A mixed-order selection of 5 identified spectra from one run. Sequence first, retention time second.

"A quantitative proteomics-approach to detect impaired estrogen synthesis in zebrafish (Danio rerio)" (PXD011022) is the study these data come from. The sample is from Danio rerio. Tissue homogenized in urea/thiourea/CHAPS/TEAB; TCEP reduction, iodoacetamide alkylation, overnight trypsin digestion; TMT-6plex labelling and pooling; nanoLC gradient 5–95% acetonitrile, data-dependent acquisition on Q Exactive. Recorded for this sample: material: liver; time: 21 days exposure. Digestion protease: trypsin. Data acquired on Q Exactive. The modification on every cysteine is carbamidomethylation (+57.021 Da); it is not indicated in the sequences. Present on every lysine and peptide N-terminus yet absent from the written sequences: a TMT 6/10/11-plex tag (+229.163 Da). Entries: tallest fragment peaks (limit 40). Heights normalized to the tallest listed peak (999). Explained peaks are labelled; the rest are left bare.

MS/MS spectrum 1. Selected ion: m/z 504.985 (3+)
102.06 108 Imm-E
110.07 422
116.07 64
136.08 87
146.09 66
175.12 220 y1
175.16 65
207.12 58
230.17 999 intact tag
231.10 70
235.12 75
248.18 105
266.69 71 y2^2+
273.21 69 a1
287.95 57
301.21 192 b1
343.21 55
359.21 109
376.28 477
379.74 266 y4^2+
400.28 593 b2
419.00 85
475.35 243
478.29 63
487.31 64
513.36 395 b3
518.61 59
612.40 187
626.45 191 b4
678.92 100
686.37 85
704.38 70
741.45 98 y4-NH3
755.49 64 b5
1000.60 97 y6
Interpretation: AVIIEPEKR
ID confidence: 99%
tR = 22.5 min

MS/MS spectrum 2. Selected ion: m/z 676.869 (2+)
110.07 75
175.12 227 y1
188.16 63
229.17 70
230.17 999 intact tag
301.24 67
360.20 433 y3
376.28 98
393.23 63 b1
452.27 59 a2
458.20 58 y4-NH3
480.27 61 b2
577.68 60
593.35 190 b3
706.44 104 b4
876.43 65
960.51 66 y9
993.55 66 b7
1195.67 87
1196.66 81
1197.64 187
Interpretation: YSLITADGQR
ID confidence: 99%
tR = 28.1 min

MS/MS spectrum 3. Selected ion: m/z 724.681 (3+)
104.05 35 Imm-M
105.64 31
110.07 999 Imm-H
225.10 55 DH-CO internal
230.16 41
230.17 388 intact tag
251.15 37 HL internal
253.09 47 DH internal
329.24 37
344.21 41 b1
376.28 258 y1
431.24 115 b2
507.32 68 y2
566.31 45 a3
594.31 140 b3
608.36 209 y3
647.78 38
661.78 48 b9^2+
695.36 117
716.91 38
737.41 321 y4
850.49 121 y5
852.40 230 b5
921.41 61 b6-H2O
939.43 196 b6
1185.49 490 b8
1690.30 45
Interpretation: NSYEESMDHLETMK
ID confidence: 99%
tR = 38.9 min

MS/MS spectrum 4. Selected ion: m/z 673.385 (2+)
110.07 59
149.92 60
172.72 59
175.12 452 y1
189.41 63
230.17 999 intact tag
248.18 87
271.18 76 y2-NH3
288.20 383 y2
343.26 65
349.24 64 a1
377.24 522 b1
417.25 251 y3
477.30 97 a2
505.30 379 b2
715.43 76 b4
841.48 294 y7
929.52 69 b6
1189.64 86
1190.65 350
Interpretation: FQPIVDELR
ID confidence: 99%
tR = 62.2 min

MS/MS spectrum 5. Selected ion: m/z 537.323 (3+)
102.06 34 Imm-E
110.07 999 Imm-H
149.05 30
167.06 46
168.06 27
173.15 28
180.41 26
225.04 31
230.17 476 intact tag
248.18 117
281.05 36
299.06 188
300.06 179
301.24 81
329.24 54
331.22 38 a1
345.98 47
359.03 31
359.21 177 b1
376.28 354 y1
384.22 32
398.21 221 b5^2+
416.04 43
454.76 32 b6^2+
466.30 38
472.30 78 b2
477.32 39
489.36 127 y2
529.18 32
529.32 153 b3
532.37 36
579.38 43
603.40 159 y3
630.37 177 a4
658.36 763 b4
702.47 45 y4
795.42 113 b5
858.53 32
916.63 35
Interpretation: EIGEHLVNIK
ID confidence: 99%
tR = 33.5 min